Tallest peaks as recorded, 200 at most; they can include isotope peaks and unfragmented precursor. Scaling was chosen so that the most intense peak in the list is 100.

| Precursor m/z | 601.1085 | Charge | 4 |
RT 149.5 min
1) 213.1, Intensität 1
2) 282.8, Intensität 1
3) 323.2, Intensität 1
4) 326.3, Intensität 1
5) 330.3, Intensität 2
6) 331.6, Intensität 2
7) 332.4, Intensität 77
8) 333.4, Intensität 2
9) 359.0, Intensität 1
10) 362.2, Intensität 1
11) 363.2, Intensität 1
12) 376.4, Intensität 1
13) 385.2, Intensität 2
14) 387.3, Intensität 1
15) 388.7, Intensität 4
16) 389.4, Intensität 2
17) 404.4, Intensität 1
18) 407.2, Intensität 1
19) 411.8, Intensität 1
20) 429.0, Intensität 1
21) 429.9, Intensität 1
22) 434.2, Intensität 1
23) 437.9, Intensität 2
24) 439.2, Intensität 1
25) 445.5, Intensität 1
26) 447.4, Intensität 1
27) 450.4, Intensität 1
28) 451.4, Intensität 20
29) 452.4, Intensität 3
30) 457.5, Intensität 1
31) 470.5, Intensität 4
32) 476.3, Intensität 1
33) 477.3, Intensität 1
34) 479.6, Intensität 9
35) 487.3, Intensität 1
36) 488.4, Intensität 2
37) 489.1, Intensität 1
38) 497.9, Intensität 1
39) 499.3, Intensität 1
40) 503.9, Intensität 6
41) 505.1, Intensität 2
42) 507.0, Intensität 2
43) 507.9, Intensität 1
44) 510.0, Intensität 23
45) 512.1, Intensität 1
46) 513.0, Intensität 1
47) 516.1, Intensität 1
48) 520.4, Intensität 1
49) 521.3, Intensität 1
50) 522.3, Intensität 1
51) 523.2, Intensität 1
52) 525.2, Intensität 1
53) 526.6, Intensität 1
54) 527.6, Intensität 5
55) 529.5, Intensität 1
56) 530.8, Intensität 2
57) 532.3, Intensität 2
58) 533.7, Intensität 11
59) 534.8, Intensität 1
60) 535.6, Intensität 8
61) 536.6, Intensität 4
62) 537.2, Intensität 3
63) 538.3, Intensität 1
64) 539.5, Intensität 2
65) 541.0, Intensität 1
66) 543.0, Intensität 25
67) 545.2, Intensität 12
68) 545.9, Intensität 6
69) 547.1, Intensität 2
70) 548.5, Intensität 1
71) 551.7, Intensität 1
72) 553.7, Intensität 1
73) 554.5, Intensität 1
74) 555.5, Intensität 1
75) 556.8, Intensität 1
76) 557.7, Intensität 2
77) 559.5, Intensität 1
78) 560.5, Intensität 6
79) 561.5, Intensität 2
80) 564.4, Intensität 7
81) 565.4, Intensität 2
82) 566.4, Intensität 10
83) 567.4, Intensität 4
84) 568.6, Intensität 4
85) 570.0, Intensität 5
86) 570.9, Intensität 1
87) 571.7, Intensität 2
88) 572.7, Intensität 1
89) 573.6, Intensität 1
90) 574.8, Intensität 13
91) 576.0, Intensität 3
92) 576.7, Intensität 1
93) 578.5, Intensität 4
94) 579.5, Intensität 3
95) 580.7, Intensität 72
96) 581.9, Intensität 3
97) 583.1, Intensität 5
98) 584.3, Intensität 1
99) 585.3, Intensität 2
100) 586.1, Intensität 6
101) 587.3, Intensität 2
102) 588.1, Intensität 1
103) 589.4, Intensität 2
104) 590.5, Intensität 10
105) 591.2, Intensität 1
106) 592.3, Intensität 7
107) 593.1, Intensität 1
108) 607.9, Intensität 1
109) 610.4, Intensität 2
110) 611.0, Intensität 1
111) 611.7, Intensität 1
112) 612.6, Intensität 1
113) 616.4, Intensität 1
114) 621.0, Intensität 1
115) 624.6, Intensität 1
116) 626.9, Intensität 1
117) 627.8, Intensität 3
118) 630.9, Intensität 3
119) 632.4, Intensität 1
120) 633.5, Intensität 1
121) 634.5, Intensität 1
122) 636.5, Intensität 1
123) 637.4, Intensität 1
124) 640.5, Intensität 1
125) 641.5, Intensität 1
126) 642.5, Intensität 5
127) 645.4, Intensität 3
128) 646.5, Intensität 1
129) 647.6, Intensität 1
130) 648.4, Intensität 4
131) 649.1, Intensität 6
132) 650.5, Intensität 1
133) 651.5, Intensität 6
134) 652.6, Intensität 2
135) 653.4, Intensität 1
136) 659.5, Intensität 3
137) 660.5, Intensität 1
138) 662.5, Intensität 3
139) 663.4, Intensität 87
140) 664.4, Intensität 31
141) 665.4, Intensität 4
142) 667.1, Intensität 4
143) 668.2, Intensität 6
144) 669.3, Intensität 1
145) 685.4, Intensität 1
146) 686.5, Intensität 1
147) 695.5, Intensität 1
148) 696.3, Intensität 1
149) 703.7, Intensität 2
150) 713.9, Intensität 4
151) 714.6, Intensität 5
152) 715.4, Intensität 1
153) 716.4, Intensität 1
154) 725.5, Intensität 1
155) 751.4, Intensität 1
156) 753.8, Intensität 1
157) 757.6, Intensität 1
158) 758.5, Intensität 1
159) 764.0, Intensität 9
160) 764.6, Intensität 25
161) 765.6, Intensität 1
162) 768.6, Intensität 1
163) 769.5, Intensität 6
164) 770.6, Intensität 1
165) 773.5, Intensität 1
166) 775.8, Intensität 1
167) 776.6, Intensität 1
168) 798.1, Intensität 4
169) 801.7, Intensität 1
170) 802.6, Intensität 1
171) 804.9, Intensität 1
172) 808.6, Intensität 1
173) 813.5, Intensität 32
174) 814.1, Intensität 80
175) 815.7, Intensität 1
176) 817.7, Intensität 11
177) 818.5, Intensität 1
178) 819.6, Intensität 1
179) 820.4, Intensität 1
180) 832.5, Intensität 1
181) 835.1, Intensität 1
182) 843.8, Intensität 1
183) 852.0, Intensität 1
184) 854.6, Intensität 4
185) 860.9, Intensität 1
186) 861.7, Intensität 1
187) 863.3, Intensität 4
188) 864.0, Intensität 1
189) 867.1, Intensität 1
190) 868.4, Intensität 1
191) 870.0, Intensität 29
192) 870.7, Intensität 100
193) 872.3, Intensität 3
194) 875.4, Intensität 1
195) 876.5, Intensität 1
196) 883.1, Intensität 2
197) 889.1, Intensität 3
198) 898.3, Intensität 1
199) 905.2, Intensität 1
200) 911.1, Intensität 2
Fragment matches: 332.4 (y3++), 451.4 (y1), 452.4 (y1 M+1), 535.6 (y7++), 545.2 (b9-H2O++), 560.5 (b3), 561.5 (b3 M+1), 566.4 (y2), 567.4 (y2 M+1), 645.4 (y3-H2O), 646.5 (y3-H2O M+1), 648.4 (y9++), 659.5 (b4), 660.5 (b4 M+1), 663.4 (y3), 664.4 (y3 M+1), 713.9 (y10++), 764.0 (b13++), 764.6 (y11++), 813.5 (b14++), 870.0 (b15++)
Call: [TMTpro]-AALVGGTTMIIGHVLPDK[TMTpro]
Match probability: 0.99
Modifications: a TMTpro tag on the N-terminus and a TMTpro tag on K18
Chemical formula: C96[13C]14H187N23[15N]4O29S
Calculated mass: 2400.4060 Da
Matched intensity: 37%
Backbone bonds with an ion: 11 of 17
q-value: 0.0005
Protein: Dihydropyrimidinase-related protein 5 (DPYSL5, Q9BPU6)
Taxon: Homo sapiens
Measured neutral mass: 2400.405 Da
Residues whose order the peaks leave open: A1-L3, G5-T7, G12-H13

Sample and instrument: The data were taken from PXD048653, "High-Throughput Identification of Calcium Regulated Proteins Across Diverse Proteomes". The sample was sourced from Homo sapiens. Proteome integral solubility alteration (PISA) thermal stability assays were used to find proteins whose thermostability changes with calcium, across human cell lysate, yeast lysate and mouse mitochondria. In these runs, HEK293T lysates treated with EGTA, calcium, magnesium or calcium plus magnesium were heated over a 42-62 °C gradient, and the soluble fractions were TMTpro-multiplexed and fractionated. HEK293T lysate mixed with EGTA, CaCl2, MgCl2 or both, heated 42-62 °C, soluble fraction collected; reduced, alkylated, SP3 cleanup, LysC/trypsin digestion, TMTpro labelling, fractionation; Orbitrap Eclipse LC-MS/MS. Conditions of this sample: strain: HEK293T; material: cell lysate, soluble fraction after heating; treatment: thermal gradient 42-62 °C (PISA); fraction: 3. For digestion, trypsin was used. Fragmentation by CID; spectra measured on Orbitrap Eclipse. Fragment m/z values are accurate only to about 0.5.